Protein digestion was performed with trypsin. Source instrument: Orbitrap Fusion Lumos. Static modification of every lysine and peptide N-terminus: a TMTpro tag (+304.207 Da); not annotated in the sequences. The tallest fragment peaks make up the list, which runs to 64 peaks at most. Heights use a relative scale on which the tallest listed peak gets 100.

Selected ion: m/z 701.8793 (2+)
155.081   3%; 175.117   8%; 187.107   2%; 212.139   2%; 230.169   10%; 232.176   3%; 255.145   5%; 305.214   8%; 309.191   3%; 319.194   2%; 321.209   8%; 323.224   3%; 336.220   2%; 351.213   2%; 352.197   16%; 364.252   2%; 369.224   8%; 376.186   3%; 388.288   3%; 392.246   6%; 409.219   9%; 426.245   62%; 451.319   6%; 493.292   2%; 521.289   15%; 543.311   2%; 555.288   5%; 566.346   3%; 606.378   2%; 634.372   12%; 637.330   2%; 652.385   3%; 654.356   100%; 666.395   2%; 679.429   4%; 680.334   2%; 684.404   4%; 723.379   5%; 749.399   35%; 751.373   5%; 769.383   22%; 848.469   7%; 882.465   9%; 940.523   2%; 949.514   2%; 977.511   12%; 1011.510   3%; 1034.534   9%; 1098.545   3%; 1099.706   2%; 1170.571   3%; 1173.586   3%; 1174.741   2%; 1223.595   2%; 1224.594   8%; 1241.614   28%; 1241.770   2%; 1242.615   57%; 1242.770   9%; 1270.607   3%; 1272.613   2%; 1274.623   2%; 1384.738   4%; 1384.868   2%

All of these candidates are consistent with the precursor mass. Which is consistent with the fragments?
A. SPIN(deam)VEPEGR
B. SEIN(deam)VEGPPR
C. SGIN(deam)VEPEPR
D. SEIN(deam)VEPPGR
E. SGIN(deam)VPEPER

Answer B: SEIN(deam)VEGPPR.

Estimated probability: 99%
Peak annotations:
mz,ion
175.12,y1
369.22,y3
426.25,y4
555.29,y5
654.36,y6
769.38,y7
882.47,y8
1011.51,y9
392.25,b1
521.29,b2
634.37,b3
749.40,b4
848.47,b5
977.51,b6
1034.53,b7
255.15,y2-NH3
351.21,y3-H2O
352.20,y3-NH3
409.22,y4-NH3
637.33,y6-NH3
751.37,y7-H2O
376.19,y7-H2O++
364.25,a1
493.29,a2
606.38,a3
949.51,a6
155.08,internal GP
305.21,whole tag